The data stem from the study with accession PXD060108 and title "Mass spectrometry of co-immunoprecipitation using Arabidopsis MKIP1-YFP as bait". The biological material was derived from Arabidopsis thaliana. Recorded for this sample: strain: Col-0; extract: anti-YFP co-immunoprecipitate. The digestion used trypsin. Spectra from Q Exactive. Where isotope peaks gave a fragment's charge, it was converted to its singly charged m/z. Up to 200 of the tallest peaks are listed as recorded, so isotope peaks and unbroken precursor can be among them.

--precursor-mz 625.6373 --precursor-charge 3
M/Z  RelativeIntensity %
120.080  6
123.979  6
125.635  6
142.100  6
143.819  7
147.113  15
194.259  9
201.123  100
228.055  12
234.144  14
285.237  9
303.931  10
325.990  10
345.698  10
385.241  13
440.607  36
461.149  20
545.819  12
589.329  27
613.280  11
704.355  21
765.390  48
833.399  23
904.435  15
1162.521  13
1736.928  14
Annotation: y1 at 147.113, a2 at 201.123, y2 at 234.144, y6 at 589.329, y7 at 704.355, y8 at 833.399, y9 at 904.435, y11 at 1162.521
Plausible peptides:
- DIAGTLAAEEAEDAGQVSK 0.90
PTMs: none | Explained intensity: 48% | Measured neutral mass: 1873.890 Da | Order not fixed by the main ion series: D1-A8, A14-V17